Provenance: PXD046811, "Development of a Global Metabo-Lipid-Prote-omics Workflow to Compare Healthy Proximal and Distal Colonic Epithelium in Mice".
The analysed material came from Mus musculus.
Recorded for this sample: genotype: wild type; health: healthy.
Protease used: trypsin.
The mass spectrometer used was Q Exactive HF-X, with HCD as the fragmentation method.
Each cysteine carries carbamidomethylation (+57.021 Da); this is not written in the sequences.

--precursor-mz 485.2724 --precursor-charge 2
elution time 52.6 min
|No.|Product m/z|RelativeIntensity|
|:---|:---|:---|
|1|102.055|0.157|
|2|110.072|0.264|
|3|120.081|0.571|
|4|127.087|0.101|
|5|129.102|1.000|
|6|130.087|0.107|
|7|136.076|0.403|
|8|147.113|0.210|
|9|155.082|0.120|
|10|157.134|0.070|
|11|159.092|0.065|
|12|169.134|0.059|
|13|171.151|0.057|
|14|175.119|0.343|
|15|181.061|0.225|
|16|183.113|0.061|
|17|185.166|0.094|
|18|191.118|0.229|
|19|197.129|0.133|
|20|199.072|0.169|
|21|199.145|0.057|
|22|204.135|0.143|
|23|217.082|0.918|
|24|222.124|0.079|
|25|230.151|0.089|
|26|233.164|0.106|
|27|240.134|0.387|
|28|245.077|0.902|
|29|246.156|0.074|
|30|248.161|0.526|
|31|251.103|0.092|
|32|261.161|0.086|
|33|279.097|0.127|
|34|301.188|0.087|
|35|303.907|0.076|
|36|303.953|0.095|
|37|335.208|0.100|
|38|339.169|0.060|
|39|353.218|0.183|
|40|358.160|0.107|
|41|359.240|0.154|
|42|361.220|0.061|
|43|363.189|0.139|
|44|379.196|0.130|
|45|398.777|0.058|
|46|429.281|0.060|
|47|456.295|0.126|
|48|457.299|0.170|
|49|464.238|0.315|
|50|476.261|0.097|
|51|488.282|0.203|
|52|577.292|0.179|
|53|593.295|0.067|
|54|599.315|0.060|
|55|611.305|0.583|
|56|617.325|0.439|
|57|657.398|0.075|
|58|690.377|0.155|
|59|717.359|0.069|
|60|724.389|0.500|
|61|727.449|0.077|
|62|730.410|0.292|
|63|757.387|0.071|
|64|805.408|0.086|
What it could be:
1. (pyro)-QKIEELAR | 0.99
Molecular formula: C42H72N12O14; Theoretical neutral mass: 968.5291 Da; Precursor error: +1.2 ppm; Bond coverage: 6 of 7; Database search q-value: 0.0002; Observed mass: 968.530 Da; Order not shown by the fragments: Q1-K2
Interpreted peaks: Imm-E (102.06), y1 (175.12), b2-H2O (222.12), b2 (240.13), y2 (246.16), b3-H2O (335.21), b3 (353.22), y3 (359.24), y4 (488.28), b5-H2O (593.30), y5-H2O (599.32), b5 (611.31), y5 (617.33), b6 (724.39), y6 (730.41)